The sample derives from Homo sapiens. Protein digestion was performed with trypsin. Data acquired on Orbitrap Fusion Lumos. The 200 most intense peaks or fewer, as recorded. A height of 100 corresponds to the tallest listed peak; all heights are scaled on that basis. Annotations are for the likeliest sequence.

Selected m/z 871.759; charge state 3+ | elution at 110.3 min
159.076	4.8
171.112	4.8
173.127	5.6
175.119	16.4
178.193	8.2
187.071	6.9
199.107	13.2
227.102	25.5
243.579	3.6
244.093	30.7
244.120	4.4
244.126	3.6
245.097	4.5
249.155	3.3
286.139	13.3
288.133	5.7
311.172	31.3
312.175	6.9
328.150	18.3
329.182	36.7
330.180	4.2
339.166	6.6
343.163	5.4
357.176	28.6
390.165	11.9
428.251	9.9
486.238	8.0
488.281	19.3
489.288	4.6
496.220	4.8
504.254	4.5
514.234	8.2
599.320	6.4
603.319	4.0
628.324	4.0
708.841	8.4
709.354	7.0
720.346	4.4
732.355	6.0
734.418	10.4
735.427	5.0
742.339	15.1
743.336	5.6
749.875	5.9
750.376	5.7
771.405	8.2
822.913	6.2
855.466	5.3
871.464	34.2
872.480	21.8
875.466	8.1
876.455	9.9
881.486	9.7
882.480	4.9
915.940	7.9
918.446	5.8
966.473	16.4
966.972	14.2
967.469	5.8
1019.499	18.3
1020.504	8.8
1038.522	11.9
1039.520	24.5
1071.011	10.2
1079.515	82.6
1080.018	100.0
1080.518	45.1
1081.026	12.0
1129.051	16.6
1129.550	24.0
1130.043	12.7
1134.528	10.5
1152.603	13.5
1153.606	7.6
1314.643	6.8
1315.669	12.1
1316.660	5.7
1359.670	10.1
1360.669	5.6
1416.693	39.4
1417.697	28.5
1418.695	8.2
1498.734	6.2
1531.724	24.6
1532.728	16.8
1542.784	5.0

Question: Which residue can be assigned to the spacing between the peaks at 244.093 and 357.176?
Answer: Between the peaks lies a gap of 113.083, matching leucine or isoleucine (L/I), for which the residue mass is 113.084.

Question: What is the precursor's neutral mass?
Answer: Subtract 1.00728 from the m/z and multiply the result by 3: 2612.255 Da.

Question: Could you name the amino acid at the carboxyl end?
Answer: R, that is, arginine.

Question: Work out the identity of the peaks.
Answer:
175.12 y1 +R
488.28 y4 +ALE
732.36 y6 +ED
918.45 y8 +SV
1019.50 y9 +T
1134.53 y10 +D
1359.67 y12 +PK
1416.69 y13 +G
1531.72 y14 +D
822.91 y15²⁺ +I
915.94 y16²⁺ +W
966.47 y17²⁺ +T
1079.52 y19²⁺ +PE
1129.05 y20²⁺ +V
187.07 b2 +AD
244.09 b3 +G
357.18 b4 +I
1071.01 y19-NH3²⁺
339.17 b4-H2O
159.08 a2
329.18 a4
171.11 internal GI
199.11 internal PE-CO
227.10 internal PE
286.14 internal DGI
288.13 internal TW
328.15 internal PET
628.32 internal PKDTSV
742.34 internal PETWID
245.10 b3 13C
489.29 y4 13C
743.34 internal PETWID 13C
966.97 y17²⁺ 13C
967.47 y17²⁺ 13C2
1020.50 y9 13C
1080.02 y19²⁺ 13C
1080.52 y19²⁺ 13C2
1081.03 y19²⁺ 13C3
1129.55 y20²⁺ 13C
1130.04 y20²⁺ 13C2
1360.67 y12 13C
1417.70 y13 13C
1418.70 y13 13C2
1532.73 y14 13C

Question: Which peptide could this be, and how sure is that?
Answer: ADGIVPETWIDGPKDTSVEDALER
ID confidence: high
Probable second peptide in the scan: SGVPSSSC[+57.0215]VFPTFTLR, 2+, precursor 871.43. Ions: b3 244.13, y6 734.42, y7 881.49, y11 1314.64, y13 1498.73